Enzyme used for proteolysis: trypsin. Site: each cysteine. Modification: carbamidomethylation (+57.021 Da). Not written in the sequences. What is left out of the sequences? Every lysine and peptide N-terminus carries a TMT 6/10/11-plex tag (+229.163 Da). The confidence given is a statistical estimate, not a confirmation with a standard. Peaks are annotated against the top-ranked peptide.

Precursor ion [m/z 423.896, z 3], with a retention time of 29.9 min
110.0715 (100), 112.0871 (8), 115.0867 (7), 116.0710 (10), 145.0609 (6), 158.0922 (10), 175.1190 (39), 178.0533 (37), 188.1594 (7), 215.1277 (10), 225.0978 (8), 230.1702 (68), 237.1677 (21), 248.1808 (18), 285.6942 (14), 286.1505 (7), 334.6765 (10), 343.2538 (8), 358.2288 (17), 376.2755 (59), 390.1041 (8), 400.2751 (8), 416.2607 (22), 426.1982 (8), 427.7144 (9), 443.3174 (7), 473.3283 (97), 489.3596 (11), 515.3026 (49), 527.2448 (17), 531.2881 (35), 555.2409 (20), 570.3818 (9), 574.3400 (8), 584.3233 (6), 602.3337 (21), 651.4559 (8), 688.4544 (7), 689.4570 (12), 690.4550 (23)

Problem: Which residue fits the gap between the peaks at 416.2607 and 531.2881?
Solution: gap=115.0274; residue=aspartate (D); residue mass=115.0269

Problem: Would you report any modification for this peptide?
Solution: No modification to report.

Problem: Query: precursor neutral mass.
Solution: 1268.666 Da = 3 × (m/z − 1.00728).

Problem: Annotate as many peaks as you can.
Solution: 175.1190 = y1, 416.2607 = y3, 531.2881 = y4, 334.6765 = y5++, 343.2538 = b1, 400.2751 = b2, 515.3026 = b3, 602.3337 = b4, 427.7144 = b6++, 158.0922 = y1-NH3, 286.1505 = y2-NH3, 584.3233 = b4-H2O, 574.3400 = a4, 110.0715 = H immonium, 112.0871 = R-NH3 immonium, 230.1702 = intact tag

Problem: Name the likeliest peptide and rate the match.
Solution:
  LGDSHDLQR (0.99)

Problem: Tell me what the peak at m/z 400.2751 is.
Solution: Peak at m/z 400.2751, assigned b2: the first 2 residues (LG), charge 1+.

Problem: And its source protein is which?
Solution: Spectrin alpha chain, non-erythrocytic 1 (SPTAN1, Q13813), residues 1335 to 1343.